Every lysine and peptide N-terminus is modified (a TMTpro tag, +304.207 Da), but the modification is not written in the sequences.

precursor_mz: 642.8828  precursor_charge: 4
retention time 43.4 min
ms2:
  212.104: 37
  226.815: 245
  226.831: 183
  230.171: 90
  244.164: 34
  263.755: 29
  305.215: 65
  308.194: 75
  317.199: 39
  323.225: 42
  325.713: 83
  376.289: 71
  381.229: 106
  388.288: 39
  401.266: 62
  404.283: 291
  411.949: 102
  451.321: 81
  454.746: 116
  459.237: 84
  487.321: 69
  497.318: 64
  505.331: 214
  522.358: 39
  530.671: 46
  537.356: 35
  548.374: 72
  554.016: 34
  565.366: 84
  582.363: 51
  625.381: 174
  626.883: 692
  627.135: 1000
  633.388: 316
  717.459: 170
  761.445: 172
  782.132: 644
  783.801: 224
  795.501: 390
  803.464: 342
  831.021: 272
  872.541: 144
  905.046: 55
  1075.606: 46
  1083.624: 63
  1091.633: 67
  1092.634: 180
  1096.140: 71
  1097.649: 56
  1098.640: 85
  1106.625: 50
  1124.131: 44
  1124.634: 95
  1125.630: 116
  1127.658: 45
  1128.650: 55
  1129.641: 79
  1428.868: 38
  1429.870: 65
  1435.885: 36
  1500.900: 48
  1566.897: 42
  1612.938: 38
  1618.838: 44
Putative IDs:
1. VTQQM[Oxidation]AGVAEKPRPK (confident, 99%)
Formula: C94[13C]21H197N25[15N]6O31S
Monoisotopic mass: 2567.5039 Da
Precursor mass error: -0.7 ppm
Matched intensity: 48%
Bond coverage: 11 of 14
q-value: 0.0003
Source protein: Transcription termination/antitermination protein NusG (nusG, Q6MJ02)
Protein's organism: Bdellovibrio bacteriovorus
Peak annotations: 305.215: cleaved tag; 376.289: a(1); 401.266: y(4)(2+); 404.283: b(1); 411.949: y(5)(3+); 451.321: y(1); 487.321: b(2)-H2O; 505.331: b(2); 530.671: y(9)(3+); 548.374: y(2); 626.883: prec-CH4SO(4+); 627.135: prec-CH4SO(4+) iso1; 633.388: b(3); 717.459: y(7)(2+); 761.445: b(4); 795.501: y(9)(2+); 831.021: y(10)(2+)

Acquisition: The sample derives from Bdellovibrio bacteriovorus HD100. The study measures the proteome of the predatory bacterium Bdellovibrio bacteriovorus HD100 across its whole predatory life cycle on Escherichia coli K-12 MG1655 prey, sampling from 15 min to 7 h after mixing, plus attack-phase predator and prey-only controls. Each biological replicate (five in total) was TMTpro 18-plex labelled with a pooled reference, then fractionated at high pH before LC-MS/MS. Recorded for this sample: strain: HD100 and K-12 MG1655; material: cell pellet; genotype: wild type; medium: Ca/HEPES buffer. Proteins were cut into peptides with trypsin. Recorded on Orbitrap Fusion Lumos.